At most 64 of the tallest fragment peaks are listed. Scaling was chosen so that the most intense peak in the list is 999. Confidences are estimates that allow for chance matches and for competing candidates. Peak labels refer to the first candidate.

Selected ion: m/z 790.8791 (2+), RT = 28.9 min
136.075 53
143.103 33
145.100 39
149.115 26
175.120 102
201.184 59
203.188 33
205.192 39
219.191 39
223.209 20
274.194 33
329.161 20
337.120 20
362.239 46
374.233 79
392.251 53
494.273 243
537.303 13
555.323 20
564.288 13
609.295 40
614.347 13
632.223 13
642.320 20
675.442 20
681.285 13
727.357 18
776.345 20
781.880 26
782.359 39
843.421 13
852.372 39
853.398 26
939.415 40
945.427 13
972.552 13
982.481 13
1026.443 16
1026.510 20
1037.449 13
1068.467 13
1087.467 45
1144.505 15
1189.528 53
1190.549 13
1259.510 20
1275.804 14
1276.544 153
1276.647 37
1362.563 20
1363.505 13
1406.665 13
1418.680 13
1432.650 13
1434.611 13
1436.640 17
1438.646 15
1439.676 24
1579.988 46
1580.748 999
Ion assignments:
  175.120 y1 +R
  494.273 y4 +GYV
  609.295 y5 +D
  852.372 y8 +GGE
  939.415 y9 +S
  1026.443 y10 +S
  1189.528 y11 +Y
  392.251 b1 +[iTRAQ8plex]-S
  843.421 b6
  1087.467 b8 +ED
  1144.505 b9 +G
  1406.665 b11 +YV
  537.303 b2-H2O
  614.347 a3
  781.880 precursor-H2O^2
  782.359 precursor-NH3^2
  1580.748 precursor
  136.075 immonium Y
Potential peptides: {"[iTRAQ8plex]-SYSSGGEDGYVR": "99%"}
Theoretical neutral mass: 1579.7421 Da
Intensity explained: 61%
Bonds covered: 9 of 11
Source protein: Eukaryotic translation initiation factor 3 subunit I (EIF3I, Q13347)
Protein positions: 299-310
Protein's organism: Homo sapiens
Precursor neutral mass: 1579.744 Da

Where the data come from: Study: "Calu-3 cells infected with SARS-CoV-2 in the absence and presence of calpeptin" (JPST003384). The biological source of the sample is Homo sapiens. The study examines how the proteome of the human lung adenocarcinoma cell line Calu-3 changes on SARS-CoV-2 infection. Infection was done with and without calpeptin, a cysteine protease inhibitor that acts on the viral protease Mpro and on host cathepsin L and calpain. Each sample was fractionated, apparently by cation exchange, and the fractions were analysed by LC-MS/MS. Experimental condition: strain: Calu-3; material: cells. Digestion enzyme: trypsin. Measurements were performed with TripleTOF 5600 as the instrument.